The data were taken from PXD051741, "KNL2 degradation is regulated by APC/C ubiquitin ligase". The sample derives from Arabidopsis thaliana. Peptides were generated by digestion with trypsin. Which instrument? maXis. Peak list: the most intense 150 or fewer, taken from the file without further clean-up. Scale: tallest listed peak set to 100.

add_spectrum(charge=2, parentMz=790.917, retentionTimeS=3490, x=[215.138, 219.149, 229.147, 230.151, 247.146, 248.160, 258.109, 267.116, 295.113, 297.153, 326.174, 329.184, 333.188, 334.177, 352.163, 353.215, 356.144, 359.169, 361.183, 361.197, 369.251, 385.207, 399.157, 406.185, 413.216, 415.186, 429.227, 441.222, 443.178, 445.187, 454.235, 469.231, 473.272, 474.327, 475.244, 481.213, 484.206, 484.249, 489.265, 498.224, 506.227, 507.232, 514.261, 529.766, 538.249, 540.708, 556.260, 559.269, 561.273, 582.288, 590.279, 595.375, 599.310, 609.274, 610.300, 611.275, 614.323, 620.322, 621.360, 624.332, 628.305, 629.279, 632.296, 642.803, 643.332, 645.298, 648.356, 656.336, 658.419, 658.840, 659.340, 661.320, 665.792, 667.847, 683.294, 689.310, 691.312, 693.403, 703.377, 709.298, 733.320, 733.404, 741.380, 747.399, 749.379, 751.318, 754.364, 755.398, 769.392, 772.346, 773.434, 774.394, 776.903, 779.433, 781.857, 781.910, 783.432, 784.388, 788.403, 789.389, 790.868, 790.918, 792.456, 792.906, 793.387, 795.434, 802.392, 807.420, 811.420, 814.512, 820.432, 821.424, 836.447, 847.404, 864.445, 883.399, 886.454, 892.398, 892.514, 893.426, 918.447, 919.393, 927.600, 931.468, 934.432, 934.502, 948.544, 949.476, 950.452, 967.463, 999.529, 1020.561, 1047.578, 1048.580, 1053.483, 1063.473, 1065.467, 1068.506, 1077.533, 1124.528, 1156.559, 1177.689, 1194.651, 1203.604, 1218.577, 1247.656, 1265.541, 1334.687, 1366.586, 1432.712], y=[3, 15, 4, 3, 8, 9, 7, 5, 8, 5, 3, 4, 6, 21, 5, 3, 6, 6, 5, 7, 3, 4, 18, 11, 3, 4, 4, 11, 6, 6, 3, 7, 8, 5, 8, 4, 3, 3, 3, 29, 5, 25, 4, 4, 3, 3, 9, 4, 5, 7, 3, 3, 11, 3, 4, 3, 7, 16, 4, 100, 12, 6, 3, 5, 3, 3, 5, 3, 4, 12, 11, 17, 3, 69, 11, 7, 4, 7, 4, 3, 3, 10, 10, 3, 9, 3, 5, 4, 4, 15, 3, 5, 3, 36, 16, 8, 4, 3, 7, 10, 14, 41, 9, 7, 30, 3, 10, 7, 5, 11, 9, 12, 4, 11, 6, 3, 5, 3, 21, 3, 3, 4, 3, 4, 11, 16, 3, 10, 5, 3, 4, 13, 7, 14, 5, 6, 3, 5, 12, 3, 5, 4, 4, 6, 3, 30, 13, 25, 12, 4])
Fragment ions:
  248.160 y2
  474.327 y4
  621.360 y5
  779.433 y7
  892.514 y8
  1247.656 y11
  624.332 y11 2+
  1334.687 y12
  667.847 y12 2+
  741.380 y13 2+
  247.146 b2
  334.177 b3
  689.310 b6
  802.392 b7
  230.151 y2-H2O
  658.840 y12-H2O 2+
  413.216 b4-H2O
  784.388 b7-H2O
  219.149 a2
  661.320 a6
  781.910 parent-H2O 2+
  790.918 parent 2+
  356.144 internal-PEE
  443.178 internal-SPEE
  469.231 internal-PEEI
  556.260 internal-PEEIS
  659.340 y12-H2O 2+ isotope
Interpretation: VFSPEEISAM[+15.9949]ILTK 99%
Elemental formula: C71H117N15O23S
Bonds covered: 8 of 13
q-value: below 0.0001
Measured neutral mass: 1579.819 Da
Order not fixed by the main ion series: P4-E6, S8-A9, T13-K14